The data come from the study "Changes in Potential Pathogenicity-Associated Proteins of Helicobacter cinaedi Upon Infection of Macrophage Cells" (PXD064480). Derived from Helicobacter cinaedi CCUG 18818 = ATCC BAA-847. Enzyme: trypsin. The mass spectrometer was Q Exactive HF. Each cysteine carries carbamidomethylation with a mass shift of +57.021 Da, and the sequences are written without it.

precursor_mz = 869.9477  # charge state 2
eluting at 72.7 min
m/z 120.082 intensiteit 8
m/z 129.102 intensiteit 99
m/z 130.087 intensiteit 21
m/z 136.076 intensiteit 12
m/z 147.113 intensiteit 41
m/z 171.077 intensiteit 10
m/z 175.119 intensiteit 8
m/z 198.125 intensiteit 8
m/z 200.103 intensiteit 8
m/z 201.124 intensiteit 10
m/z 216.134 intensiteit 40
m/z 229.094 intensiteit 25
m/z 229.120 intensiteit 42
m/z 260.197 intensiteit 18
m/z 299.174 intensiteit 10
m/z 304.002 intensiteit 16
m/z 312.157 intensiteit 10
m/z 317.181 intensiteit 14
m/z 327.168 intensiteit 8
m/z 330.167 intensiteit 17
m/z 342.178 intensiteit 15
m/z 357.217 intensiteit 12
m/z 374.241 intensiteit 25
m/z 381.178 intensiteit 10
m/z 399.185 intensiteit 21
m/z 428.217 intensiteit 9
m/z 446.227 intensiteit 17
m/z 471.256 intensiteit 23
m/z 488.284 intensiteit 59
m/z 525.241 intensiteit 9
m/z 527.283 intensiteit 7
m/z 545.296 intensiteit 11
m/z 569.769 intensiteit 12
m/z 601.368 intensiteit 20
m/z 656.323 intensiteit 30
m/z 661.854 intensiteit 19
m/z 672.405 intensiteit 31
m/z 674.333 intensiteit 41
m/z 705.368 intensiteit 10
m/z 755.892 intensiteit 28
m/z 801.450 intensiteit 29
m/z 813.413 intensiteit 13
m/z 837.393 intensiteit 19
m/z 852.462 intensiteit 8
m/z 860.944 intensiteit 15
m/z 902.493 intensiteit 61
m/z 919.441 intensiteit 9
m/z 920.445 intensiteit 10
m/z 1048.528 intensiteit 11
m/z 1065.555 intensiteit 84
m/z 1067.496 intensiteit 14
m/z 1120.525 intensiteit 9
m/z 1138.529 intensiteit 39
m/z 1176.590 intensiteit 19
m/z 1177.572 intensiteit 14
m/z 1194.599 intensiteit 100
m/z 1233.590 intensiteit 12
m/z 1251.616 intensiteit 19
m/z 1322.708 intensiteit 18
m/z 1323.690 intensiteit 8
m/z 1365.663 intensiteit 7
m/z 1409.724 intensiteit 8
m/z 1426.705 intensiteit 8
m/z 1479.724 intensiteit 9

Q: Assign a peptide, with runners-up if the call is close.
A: LDTSKEYTEAINNIK 99%

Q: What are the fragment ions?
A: 1194.599 is y10, 129.102 is y1-H2O, 1065.555 is y9, 902.493 is y8, 488.284 is y4, 229.120 is b2, 147.113 is y1, 674.333 is b6, 216.134 is internal SK, 1138.529 is b10, 672.405 is y6, 656.323 is b6-H2O, 801.450 is y7, 755.892 is y13++, 374.241 is y3, 229.094 is internal NN, 471.256 is y4-NH3, 130.087 is y1-NH3, 399.185 is b4-H2O, 601.368 is y5, 661.854 is y11++, 837.393 is b7, 1251.616 is b11, 1176.590 is y10-H2O, 260.197 is y2, 1322.708 is y11, 330.167 is b3, 446.227 is internal TSKE, 342.178 is internal INN, 860.944 is p-H2O++, 1067.496 is b9, 1177.572 is y10-NH3, 317.181 is internal TSK, 813.413 is y14++, 569.769 is b10++, 1233.590 is b11-H2O, 136.076 is immonium Y, 357.217 is y3-NH3, 545.296 is b5, 1048.528 is y9-NH3, 312.157 is b3-H2O, 705.368 is y12++, 299.174 is internal AIN, 201.124 is a2, 920.445 is b8-H2O, 525.241 is b9-H2O++, 1120.525 is b10-H2O, 1479.724 is b13, 428.217 is internal EAIN, 198.125 is internal SK-H2O, 1409.724 is y12, 527.283 is b5-H2O, 1365.663 is b12

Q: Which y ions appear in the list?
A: y1, y2, y3, y4, y5, y6, y7, y8, y9, y10, y11, y12, y13 and y14.

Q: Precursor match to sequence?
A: Using the theoretical m/z of 869.9465, one obtains an error of +1.4 ppm.

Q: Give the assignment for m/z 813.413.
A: The signal at m/z 813.413 corresponds to y14++, namely the last 14 residues (DTSKEYTEAINNIK), charge 2+.